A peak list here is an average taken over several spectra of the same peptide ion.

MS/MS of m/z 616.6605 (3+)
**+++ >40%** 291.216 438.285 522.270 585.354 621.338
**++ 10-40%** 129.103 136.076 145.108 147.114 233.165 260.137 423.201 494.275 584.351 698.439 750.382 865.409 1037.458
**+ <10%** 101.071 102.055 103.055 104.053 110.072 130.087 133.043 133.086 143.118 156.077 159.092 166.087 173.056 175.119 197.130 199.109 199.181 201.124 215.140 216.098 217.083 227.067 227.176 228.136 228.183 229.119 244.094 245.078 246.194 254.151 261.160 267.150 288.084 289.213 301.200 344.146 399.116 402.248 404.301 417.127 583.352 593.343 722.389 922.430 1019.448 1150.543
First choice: (+144.10)-DYVVEDGDIIFFK(+144.10)
Conf.: 0.99
Mods: an iTRAQ 4-plex tag on the N-terminus and an iTRAQ 4-plex tag on K13
Elemental formula: C82[13C]6H130N16[15N]2O25
Theoretical neutral mass: 1846.9597 Da
Bond coverage: 12 of 12
Order not fixed by the main ion series: none
Peaks accounted for:
291.216	y(1)
438.285	y(2)
585.354	y(3)
698.439	y(4)
260.137	b(1)
423.201	b(2)
522.270	b(3)
621.338	b(4)
750.382	b(5)
865.409	b(6)
922.430	b(7)
1037.458	b(8)
1150.543	b(9)
1019.448	b(8)-H2O
494.275	a(3)
593.343	a(4)
722.389	a(5)
173.056	internal-DG
199.181	internal-II-CO
201.124	internal-VE-CO
217.083	internal-ED-CO
227.067	internal-ED-H2O
227.176	internal-II
229.119	internal-VE
233.165	internal-IF-CO
245.078	internal-ED
261.160	internal-IF
288.084	internal-DGD
344.146	internal-VED
417.127	internal-EDGD
102.055	E immonium
136.076	Y immonium
145.108	cleaved tag

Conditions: Sample origin: Plasmodium falciparum. The fragmentation method was HCD.